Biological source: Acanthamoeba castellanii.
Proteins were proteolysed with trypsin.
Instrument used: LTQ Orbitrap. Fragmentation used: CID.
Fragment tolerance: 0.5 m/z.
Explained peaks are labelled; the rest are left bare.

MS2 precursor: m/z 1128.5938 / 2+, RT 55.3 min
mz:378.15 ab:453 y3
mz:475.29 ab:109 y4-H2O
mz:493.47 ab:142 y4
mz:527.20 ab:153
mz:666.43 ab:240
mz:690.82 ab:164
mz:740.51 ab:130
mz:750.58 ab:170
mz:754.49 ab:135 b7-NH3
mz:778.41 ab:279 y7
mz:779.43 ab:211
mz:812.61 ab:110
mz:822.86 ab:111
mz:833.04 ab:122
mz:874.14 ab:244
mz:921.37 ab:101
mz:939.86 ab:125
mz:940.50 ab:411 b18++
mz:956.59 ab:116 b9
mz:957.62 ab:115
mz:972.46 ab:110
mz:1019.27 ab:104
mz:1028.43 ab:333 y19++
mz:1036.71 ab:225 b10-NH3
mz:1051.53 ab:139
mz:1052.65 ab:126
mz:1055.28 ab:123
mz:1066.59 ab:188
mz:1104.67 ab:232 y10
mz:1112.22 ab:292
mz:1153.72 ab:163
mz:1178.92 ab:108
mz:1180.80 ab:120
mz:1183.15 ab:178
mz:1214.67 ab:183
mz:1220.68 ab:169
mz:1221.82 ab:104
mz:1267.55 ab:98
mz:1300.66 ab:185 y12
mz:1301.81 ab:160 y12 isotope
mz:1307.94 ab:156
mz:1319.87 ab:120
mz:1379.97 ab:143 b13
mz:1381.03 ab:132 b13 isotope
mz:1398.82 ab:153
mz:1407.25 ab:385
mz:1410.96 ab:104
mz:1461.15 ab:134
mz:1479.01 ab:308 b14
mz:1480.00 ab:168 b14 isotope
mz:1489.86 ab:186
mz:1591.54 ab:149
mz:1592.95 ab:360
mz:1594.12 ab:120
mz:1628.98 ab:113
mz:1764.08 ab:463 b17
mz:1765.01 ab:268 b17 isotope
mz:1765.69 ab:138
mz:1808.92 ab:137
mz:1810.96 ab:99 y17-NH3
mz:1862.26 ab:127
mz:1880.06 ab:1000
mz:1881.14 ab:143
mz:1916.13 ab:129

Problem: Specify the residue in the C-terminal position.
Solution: F = phenylalanine.

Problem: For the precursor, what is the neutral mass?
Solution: Taking the proton mass 1.00728 off the m/z and then multiplying by 2 gives 2255.173 Da.

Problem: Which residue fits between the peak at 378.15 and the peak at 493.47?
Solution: Spacing 115.32 -> aspartate (D), residue mass 115.03.

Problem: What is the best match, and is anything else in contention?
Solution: TVIDNVEGKPVQVVLTADPDF
Posterior probability: 99%

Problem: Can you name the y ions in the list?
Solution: y3, y4, y7, y10, y12 and y19.

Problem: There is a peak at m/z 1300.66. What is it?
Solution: At m/z 1300.66: y12, corresponding to the last 12 residues (PVQVVLTADPDF), charge 1+.

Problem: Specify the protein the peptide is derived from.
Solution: Inosineuridine preferring nucleoside hydrolase family protein (ACA1_101060, L8GG65), residues 306 to 326.